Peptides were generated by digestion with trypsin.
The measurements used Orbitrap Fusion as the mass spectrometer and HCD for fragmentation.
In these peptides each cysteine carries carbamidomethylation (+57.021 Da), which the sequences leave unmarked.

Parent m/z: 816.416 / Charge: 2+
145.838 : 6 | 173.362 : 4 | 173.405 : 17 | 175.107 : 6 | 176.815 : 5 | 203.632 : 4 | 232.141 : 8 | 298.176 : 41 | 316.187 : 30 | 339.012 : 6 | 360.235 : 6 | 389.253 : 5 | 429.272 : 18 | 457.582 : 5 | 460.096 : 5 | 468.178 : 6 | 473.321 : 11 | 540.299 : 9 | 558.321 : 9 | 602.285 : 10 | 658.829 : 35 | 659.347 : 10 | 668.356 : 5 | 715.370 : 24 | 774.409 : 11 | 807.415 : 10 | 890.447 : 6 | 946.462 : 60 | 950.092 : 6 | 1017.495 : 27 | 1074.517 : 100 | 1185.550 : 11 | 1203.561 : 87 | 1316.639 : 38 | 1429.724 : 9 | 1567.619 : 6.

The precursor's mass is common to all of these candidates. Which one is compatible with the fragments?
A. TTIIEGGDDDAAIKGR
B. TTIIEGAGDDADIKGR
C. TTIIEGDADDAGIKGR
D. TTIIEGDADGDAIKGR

B, that is, TTIIEGAGDDADIKGR. How many b and y ions match? 14 for A, 16 for B, 14 for C and 14 for D.

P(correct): 99%
Peaks accounted for: 232.14 -> y2; 360.24 -> y3; 473.32 -> y4; 774.41 -> y7; 946.46 -> y9; 1017.50 -> y10; 1074.52 -> y11; 1203.56 -> y12; 602.29 -> y12^2+; 1316.64 -> y13; 658.83 -> y13^2+; 1429.72 -> y14; 715.37 -> y14^2+; 316.19 -> b3; 429.27 -> b4; 558.32 -> b5; 1185.55 -> y12-H2O; 298.18 -> b3-H2O; 540.30 -> b5-H2O; 668.36 -> b7-H2O; 175.11 -> a2; 807.42 -> prec-H2O^2+